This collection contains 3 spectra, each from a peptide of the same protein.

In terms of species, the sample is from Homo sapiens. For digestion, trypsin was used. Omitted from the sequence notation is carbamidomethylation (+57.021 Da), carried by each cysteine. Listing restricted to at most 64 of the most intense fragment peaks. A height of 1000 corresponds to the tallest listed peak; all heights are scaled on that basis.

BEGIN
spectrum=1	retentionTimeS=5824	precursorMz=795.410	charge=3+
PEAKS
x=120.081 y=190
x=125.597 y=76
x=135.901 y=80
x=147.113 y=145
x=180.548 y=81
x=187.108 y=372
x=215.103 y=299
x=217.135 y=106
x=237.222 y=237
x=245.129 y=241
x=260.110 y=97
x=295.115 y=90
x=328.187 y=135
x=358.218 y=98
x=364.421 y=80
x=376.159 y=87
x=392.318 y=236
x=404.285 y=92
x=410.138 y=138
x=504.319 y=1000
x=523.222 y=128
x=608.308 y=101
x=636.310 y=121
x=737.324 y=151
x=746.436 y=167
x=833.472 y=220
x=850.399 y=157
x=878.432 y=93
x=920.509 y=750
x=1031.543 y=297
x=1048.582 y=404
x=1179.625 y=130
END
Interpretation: DVLFM(+15.99)DLIELMQSSELPFIK [99%]
Ions assigned: {"y1 +K": 147.113, "y4 +PFI": 504.319, "y6 +EL": 746.436, "y7 +S": 833.472, "y8 +S": 920.509, "y9 +Q": 1048.582, "y10 +M": 1179.625, "b2 +DV": 215.103, "b3 +L": 328.187, "b6 +FM(+15.99)D": 737.324, "b7 +L": 850.399, "y9-NH3": 1031.543, "a2": 187.108, "int PF-CO": 217.135, "int PF": 245.129, "int FM(+15.99)D": 410.138, "int LFM(+15.99)D": 523.222, "immonium F": 120.081}

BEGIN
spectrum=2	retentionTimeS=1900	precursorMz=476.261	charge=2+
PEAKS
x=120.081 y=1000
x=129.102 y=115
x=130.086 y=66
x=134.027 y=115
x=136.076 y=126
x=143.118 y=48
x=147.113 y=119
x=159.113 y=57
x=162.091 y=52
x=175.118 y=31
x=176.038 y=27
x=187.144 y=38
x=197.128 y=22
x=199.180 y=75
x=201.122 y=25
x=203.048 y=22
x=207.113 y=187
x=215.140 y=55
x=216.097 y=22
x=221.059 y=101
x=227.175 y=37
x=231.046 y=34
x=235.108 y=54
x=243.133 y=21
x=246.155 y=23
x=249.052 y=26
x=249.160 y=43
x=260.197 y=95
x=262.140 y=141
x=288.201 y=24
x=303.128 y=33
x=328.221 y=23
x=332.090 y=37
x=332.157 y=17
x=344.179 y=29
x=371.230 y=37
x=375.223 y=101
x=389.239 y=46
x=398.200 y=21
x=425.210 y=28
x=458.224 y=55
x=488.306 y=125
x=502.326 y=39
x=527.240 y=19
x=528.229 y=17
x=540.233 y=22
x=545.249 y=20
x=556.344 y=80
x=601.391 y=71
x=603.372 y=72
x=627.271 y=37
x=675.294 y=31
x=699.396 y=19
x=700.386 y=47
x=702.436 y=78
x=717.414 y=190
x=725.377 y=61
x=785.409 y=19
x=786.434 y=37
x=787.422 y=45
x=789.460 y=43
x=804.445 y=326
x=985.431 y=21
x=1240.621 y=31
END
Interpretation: FSNTLELK [99%]
Ions assigned: {"y1 +K": 147.113, "y2 +L": 260.197, "y3 +E": 389.239, "y4 +L": 502.326, "y5 +T": 603.372, "y6 +N": 717.414, "y7 +S": 804.445, "b2 +FS": 235.108, "y1-H2O": 129.102, "y1-NH3": 130.086, "y3-H2O": 371.230, "y6-NH3": 700.386, "y7-H2O": 786.434, "y7-NH3": 787.422, "b6-NH3": 675.294, "a2": 207.113, "int TL-CO": 187.144, "int TL-H2O": 197.128, "int TL": 215.140, "int NT": 216.097, "int LE": 243.133, "int SNT": 303.128, "int TLE": 344.179, "int NTLE": 458.224, "immonium F": 120.081}

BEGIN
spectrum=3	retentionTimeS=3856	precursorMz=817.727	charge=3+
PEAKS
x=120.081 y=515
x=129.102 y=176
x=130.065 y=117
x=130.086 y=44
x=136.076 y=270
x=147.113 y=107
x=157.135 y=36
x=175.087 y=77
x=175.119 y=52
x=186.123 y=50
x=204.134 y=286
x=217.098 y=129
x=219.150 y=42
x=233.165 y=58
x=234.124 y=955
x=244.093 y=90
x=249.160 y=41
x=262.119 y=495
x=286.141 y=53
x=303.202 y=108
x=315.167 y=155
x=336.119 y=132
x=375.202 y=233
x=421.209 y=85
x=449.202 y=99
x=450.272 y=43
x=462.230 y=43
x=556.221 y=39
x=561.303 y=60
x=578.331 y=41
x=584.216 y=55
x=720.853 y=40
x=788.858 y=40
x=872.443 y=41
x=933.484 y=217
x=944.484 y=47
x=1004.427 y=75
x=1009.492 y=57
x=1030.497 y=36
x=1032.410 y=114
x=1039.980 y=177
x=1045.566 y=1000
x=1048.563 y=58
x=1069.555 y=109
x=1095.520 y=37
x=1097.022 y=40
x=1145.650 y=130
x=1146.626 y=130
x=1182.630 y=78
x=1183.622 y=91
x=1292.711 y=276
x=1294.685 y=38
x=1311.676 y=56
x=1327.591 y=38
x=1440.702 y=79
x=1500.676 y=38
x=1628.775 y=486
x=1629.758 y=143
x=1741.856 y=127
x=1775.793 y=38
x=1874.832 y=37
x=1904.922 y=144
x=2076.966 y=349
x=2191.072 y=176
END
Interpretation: NFIGDYIGMEEHPELQQFVGK [99%]
Ions assigned: {"y1 +K": 147.113, "y2 +G": 204.134, "y3 +V": 303.202, "y4 +F": 450.272, "y5 +Q": 578.331, "y9": 1045.566, "y10 +H": 1182.630, "y11 +E": 1311.676, "y12 +E": 1440.702, "y12^2": 720.853, "y14 +GM": 1628.775, "y15 +I": 1741.856, "y16 +Y": 1904.922, "y18 +GD": 2076.966, "y19^2 +I": 1095.520, "b2 +NF": 262.119, "b3 +I": 375.202, "y1-H2O": 129.102, "y1-NH3": 130.086, "y2-H2O": 186.123, "y5-NH3": 561.303, "a2": 234.124, "int IGD": 286.141, "int GDY": 336.119, "int IGDY": 449.202, "immonium F": 120.081, "immonium Y": 136.076}

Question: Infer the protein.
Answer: Unconventional myosin-Ie (MYO1E, Q12965).

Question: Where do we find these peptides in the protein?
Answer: DVLFMDLIELMQSSELPFIK (524-543), NFIGDYIGMEEHPELQQFVGK (740-760), FSNTLELK (873-880).

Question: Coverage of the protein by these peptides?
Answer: Of 1108 residues, they cover 49 (4%).